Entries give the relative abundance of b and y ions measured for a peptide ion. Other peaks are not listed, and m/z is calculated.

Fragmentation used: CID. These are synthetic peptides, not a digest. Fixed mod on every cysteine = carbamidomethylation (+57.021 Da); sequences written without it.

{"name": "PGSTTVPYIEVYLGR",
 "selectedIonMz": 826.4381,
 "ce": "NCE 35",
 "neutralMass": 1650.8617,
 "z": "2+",
 "msms": [[343.161, 0.02, "b4"], [444.209, 0.02, "b5"], [506.777, 0.07, "y8^2"], [508.288, 0.03, "y4"], [543.277, 0.12, "b6"], [607.356, 0.02, "y5"], [736.399, 0.04, "y6"], [849.483, 0.01, "y7"], [1012.546, 0.01, "y8"], [1045.520, 0.01, "b10"], [1109.599, 1.00, "y9"], [1208.667, 0.09, "y10"], [1309.715, 0.04, "y11"]]}

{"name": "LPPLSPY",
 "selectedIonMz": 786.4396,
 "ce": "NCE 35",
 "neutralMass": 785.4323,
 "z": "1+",
 "msms": [[279.134, 0.03, "y2"], [308.197, 0.14, "b3"], [366.166, 0.04, "y3"], [421.281, 0.12, "b4"], [508.313, 1.00, "b5"], [576.303, 0.14, "y5"], [605.366, 0.03, "b6"], [673.356, 0.29, "y6"]]}

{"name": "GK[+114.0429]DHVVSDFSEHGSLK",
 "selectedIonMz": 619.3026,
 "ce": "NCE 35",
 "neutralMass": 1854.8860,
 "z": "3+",
 "msms": [[202.629, 0.01, "y4^2"], [260.197, 0.05, "y2"], [271.158, 0.14, "y5^2"], [300.167, 0.12, "b2"], [326.164, 0.16, "b5^2"], [347.229, 0.08, "y3"], [375.698, 0.25, "b6^2"], [379.196, 0.23, "y7^2"], [404.250, 0.41, "y4"], [415.194, 0.20, "b3"], [419.214, 0.06, "b7^2"], [452.730, 0.99, "y8^2"], [476.728, 0.17, "b8^2"], [510.243, 0.34, "y9^2"], [541.309, 0.60, "y5"], [550.262, 0.46, "b9^2"], [552.253, 0.35, "b4"], [553.759, 0.67, "y10^2"], [593.778, 1.00, "b10^2"], [603.293, 0.45, "y11^2"], [651.321, 0.46, "b5"], [652.828, 0.30, "y12^2"], [658.299, 0.40, "b11^2"], [670.352, 0.46, "y6"], [721.357, 0.51, "y13^2"], [726.829, 0.35, "b12^2"], [750.389, 0.34, "b6"], [755.339, 0.25, "b13^2"], [757.384, 0.99, "y7"], [778.871, 0.69, "y14^2"], [798.856, 0.41, "b14^2"], [837.421, 0.24, "b7"], [855.398, 0.52, "b15^2"], [899.940, 0.12, "y15^2"], [904.452, 0.24, "y8"], [952.448, 0.66, "b8"], [1019.479, 0.16, "y9"], [1099.517, 0.17, "b9"], [1106.511, 0.18, "y10"], [1186.549, 0.05, "b10"], [1205.580, 0.06, "y11"], [1304.648, 0.01, "y12"], [1315.591, 0.06, "b11"]]}

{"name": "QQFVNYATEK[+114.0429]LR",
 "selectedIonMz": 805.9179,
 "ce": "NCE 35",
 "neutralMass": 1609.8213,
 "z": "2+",
 "msms": [[257.124, 0.04, "b2"], [288.203, 0.10, "y2"], [404.193, 0.05, "b3"], [416.238, 0.01, "y6^2"], [497.769, 0.02, "y7^2"], [503.261, 0.05, "b4"], [530.341, 0.38, "y3"], [554.791, 0.09, "y8^2"], [604.325, 0.09, "y9^2"], [617.304, 0.04, "b5"], [659.383, 0.31, "y4"], [677.859, 0.18, "y10^2"], [718.862, 0.02, "b11^2"], [741.889, 0.10, "y11^2"], [760.431, 0.61, "y5"], [780.367, 0.08, "b6"], [831.468, 0.87, "y6"], [851.405, 0.03, "b7"], [952.452, 0.02, "b8"], [994.532, 0.58, "y7"], [1081.495, 0.04, "b9"], [1108.575, 1.00, "y8"], [1207.643, 0.19, "y9"], [1323.633, 0.03, "b10"], [1354.711, 0.24, "y10"], [1436.717, 0.05, "b11"]]}

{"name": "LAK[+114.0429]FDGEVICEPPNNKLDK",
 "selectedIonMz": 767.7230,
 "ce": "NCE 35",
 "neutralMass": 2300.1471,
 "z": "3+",
 "msms": [[262.140, 0.03, "y2"], [345.184, 0.03, "b5^2"], [373.695, 0.03, "b6^2"], [375.224, 0.06, "y3"], [414.732, 0.03, "y7^2"], [427.266, 0.35, "b3"], [438.217, 0.02, "b7^2"], [463.259, 0.33, "y8^2"], [487.751, 0.06, "b8^2"], [503.319, 0.05, "y4"], [527.780, 0.05, "y9^2"], [544.293, 0.03, "b9^2"], [574.335, 0.06, "b4"], [607.795, 0.16, "y10^2"], [617.362, 0.06, "y5"], [624.308, 0.05, "b10^2"], [664.337, 0.17, "y11^2"], [688.829, 0.10, "b11^2"], [689.362, 0.19, "b5"], [713.872, 0.24, "y12^2"], [731.405, 0.17, "y6"], [737.356, 0.21, "b12^2"], [746.383, 0.33, "b6"], [778.393, 0.05, "y13^2"], [785.882, 0.03, "b13^2"], [806.904, 0.30, "y14^2"], [828.457, 0.11, "y7"], [842.904, 0.03, "b14^2"], [864.417, 0.44, "y15^2"], [875.426, 0.11, "b7"], [899.925, 0.06, "b15^2"], [925.510, 0.52, "y8"], [937.951, 1.00, "y16^2"], [963.973, 0.06, "b16^2"], [974.494, 0.17, "b8"], [1020.515, 0.13, "b17^2"], [1054.553, 0.10, "y9"], [1059.020, 0.41, "y17^2"], [1078.028, 0.10, "b18^2"], [1087.578, 0.13, "b9"], [1094.539, 0.06, "y18^2"], [1214.583, 0.11, "y10"], [1247.609, 0.05, "b10"], [1327.667, 0.03, "y11"], [1376.651, 0.10, "b11"]]}

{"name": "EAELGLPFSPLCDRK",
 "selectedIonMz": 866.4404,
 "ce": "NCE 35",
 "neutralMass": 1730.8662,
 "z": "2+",
 "msms": [[303.214, 0.05, "y2"], [330.130, 0.01, "b3"], [500.235, 0.05, "b5"], [511.758, 0.02, "y8^2"], [560.284, 0.11, "y9^2"], [578.271, 0.02, "y4"], [613.319, 0.09, "b6"], [616.826, 0.04, "y10^2"], [645.337, 0.06, "y11^2"], [701.879, 0.17, "y12^2"], [766.401, 0.05, "y13^2"], [788.408, 0.14, "y6"], [801.919, 0.07, "y14^2"], [857.440, 0.67, "b8"], [875.440, 0.08, "y7"], [944.472, 0.02, "b9"], [1022.509, 0.03, "y8"], [1119.562, 1.00, "y9"], [1232.646, 0.04, "y10"], [1289.667, 0.09, "y11"], [1402.751, 0.01, "y12"], [1429.667, 0.03, "b13"]]}

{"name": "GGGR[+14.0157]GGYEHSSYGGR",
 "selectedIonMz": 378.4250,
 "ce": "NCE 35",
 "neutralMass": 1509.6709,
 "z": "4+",
 "msms": [[115.050, 0.02, "b2"], [145.085, 0.01, "y3^2"], [226.616, 0.01, "y4^2"], [228.619, 0.01, "b6^2"], [232.140, 0.02, "y2"], [289.162, 0.16, "y3"], [295.804, 0.08, "b9^3"], [310.151, 0.02, "b7^2"], [313.648, 0.01, "y6^2"], [324.814, 0.03, "b10^3"], [342.188, 0.02, "b4"], [352.490, 0.02, "y9^3"], [353.825, 0.04, "b11^3"], [399.210, 0.14, "b5"], [443.202, 0.06, "b9^2"], [446.699, 0.06, "y8^2"], [452.225, 0.05, "y4"], [466.217, 1.00, "y13^3"], [485.224, 0.29, "y14^3"], [486.718, 0.01, "b10^2"], [528.231, 0.06, "y9^2"], [530.234, 0.10, "b11^2"], [539.257, 0.03, "y5"], [585.252, 0.01, "y11^2"], [611.765, 0.01, "b12^2"], [626.289, 0.02, "y6"]]}

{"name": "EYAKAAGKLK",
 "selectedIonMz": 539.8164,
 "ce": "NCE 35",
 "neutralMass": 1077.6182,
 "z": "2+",
 "msms": [[260.197, 0.15, "y2"], [293.113, 0.15, "b2"], [346.174, 0.10, "b7^2"], [358.245, 0.10, "y7^2"], [364.150, 0.15, "b3"], [393.763, 0.35, "y8^2"], [445.313, 0.30, "y4"], [466.764, 0.30, "b9^2"], [475.295, 0.90, "y9^2"], [492.245, 0.15, "b4"], [516.350, 0.55, "y5"], [563.282, 0.10, "b5"], [587.388, 1.00, "y6"], [634.320, 0.10, "b6"], [715.482, 0.40, "y7"], [786.520, 0.40, "y8"], [819.436, 0.30, "b8"], [932.520, 0.60, "b9"]]}